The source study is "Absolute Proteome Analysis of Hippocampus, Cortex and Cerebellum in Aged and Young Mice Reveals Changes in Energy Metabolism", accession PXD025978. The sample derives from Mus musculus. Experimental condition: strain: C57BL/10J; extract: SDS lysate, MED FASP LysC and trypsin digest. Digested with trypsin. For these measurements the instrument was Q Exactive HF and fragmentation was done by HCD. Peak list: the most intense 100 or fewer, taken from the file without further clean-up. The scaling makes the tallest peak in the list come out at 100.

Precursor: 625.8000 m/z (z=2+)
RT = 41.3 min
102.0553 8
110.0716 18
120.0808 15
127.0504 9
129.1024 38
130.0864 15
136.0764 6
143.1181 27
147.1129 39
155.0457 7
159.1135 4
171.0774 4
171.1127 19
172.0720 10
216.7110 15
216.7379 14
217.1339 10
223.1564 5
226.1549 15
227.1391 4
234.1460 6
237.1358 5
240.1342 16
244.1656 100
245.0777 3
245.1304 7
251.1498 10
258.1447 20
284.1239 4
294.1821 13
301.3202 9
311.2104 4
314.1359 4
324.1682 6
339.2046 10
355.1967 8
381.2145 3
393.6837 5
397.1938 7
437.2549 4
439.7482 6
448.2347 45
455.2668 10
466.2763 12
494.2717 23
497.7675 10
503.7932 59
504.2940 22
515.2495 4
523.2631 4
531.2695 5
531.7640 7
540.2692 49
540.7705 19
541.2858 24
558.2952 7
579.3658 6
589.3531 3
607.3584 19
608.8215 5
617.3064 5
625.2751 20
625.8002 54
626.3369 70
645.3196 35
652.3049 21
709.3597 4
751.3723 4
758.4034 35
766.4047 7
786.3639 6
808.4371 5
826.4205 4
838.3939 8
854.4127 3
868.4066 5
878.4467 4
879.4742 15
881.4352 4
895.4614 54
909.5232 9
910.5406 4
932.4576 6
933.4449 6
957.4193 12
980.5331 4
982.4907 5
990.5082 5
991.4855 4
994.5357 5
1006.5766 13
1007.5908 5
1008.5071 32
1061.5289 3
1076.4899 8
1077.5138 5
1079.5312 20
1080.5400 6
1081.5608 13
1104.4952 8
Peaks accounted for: y1+ at 147.1129, y2+ at 294.1821, y3+ at 397.1938, y6+ at 766.4047, y7+ at 881.4352, y9+ at 1079.5312, y9++ at 540.2692, b2+ at 172.0720, b8+ at 854.4127, b9+ at 957.4193, b10+ at 1104.4952, y1-H2O+ at 129.1024, y1-NH3+ at 130.0864, y9-H2O+ at 1061.5289, y9-H2O++ at 531.2695, b2-NH3+ at 155.0457, a8+ at 826.4205, a10+ at 1076.4899, p++ at 625.8002, Imm-F at 120.0808, y9++ M+1 at 540.7705, y9+ M+1 at 1080.5400
Ranked matches:
1. GNPTDRNVCFK	very strong, 99%
Mods: none
Precursor error: -1.5 ppm
Intensity explained: 25%
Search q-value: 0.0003
Protein: Vesicle-associated membrane protein-associated protein B (Vapb, Q9QY76)
Protein positions: 33-43
Residues the ladder does not order: G1-N2, P3-T4, R6-V8